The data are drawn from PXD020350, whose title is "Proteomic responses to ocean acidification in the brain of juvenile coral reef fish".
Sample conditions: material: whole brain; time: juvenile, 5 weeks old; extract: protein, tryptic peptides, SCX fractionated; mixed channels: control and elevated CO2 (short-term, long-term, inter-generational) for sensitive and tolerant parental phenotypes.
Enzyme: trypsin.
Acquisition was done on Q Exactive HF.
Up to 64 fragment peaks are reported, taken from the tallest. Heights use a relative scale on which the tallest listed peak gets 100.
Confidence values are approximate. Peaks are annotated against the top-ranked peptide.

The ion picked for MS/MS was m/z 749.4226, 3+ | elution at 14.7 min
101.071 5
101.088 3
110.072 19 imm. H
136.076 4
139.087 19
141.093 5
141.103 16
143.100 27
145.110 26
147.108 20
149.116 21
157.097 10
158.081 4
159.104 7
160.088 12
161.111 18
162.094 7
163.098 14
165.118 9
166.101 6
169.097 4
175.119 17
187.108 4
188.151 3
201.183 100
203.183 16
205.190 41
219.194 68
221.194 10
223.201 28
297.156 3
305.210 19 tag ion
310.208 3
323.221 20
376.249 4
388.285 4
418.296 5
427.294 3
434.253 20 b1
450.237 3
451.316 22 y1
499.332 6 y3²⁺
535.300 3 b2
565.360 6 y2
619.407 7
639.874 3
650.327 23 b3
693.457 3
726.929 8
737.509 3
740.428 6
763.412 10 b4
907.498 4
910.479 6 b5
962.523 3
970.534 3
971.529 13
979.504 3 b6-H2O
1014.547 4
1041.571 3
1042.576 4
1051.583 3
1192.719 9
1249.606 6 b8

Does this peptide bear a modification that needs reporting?
Yes. Modification entry: an iTRAQ 8-plex tag on the N-terminus, an iTRAQ 8-plex tag on K9 and an iTRAQ 8-plex tag on K11.

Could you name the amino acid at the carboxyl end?
Residue: lysine (K).

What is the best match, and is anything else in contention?
[+304.2054]-ETDIFSHDK[+304.2054]NK[+304.2054]
Reliability: very high

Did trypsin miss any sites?
1, on the C-terminal side of K9.

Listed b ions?
b1, b2, b3, b4, b5 and b8.

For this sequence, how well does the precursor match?
Calculated m/z 749.4230 implies an error of -0.5 ppm.

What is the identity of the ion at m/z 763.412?
m/z 763.412, ion b4, the first 4 residues (ETDI), charge 1+.